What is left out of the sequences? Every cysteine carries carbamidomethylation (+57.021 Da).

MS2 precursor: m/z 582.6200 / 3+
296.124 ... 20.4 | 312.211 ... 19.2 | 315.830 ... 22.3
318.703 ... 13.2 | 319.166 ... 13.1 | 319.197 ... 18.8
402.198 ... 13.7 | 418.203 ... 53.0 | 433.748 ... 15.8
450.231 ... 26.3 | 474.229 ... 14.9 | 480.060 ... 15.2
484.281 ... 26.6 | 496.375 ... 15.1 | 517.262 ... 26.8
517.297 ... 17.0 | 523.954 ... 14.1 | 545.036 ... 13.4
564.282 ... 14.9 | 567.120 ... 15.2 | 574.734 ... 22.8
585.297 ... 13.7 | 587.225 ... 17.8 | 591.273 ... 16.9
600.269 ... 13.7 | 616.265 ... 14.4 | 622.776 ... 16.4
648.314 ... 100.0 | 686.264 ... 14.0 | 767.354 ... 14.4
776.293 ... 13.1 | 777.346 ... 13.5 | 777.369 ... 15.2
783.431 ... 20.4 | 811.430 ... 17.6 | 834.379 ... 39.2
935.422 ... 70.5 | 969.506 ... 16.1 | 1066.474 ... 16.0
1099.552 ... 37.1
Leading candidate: KQLNPTETGEMVAGDR (0.90)
Elemental formula: C71H120N22O27S | Theoretical neutral mass: 1744.8414 Da | Precursor error: -1.8 ppm | Matched intensity: 44% | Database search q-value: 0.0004 | Protein: Serpin peptidase inhibitor, clade G (C1 inhibitor), member 1 (LOC115191959, A0A673Y844)
Annotation: 418.203 (y4), 648.314 (y6 +MV), 777.346 (y7 +E), 834.379 (y8 +G), 935.422 (y9 +T), 484.281 (b4), 811.430 (b7 +PTE), 969.506 (b9 +TG), 622.776 (y12-H2O^2+), 777.369 (b15-H2O^2+), 783.431 (a7)

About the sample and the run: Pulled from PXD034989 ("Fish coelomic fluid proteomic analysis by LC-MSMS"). For digestion, trypsin was used. Spectrometer: timsTOF Pro.